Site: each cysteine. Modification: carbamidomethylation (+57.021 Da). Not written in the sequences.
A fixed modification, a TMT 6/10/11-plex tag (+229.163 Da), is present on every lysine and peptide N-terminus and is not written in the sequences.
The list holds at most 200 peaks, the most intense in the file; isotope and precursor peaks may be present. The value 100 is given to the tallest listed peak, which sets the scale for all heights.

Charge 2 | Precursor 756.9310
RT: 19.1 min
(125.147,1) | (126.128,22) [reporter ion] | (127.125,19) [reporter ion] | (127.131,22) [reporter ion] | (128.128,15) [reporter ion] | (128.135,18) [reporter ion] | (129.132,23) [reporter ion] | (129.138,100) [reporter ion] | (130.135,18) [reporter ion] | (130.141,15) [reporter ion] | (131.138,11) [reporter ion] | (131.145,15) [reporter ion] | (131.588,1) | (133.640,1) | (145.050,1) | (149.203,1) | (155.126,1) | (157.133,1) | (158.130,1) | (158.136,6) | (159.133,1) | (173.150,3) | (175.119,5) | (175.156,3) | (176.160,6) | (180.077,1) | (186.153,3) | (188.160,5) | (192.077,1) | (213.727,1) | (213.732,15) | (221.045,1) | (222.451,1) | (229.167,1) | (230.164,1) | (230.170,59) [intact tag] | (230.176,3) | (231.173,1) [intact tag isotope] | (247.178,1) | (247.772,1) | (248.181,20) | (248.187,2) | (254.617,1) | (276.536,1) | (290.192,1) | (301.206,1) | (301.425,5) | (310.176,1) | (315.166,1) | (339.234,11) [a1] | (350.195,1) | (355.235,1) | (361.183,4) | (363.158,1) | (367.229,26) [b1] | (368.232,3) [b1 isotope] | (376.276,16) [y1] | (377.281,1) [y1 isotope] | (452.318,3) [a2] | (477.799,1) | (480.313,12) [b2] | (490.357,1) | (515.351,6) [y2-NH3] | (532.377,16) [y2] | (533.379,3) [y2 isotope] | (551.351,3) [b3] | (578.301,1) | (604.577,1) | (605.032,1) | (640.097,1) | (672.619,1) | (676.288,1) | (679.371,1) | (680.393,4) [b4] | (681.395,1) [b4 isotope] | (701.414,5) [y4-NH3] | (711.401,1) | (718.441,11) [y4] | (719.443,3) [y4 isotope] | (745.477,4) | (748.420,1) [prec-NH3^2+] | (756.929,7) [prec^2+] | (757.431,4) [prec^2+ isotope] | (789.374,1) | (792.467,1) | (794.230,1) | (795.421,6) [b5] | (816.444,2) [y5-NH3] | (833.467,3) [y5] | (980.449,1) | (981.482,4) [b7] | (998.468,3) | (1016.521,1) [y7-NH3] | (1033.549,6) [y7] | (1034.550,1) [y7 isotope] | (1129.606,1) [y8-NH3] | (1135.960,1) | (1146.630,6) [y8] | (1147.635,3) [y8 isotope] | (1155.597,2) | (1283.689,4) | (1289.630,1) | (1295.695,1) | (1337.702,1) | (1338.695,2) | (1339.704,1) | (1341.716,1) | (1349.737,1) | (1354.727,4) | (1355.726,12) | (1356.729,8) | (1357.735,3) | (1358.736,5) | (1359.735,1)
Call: HIAEDADRK (99%)
Monoisotopic mass: 1511.8462 Da | Explained intensity: 75% | Bond coverage: 7 of 8 | Source protein: Tropomyosin alpha-1 chain (Tpm1, P58771) | Location: 153-161 | Organism: Mus musculus | Observed mass: 1511.847 Da

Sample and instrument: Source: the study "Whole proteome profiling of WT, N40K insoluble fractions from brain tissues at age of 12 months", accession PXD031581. The sample comes from Mus musculus. The sample: run type: fraction series; material: hippocampus; time: 12 months of age; extract: RIPA-insoluble fraction (8 M urea, 2% SDS); tmt mix: wild type and N40K transgenic; fraction: 30. The protease used was trypsin. MS/MS on Q Exactive HF, fragmentation by HCD.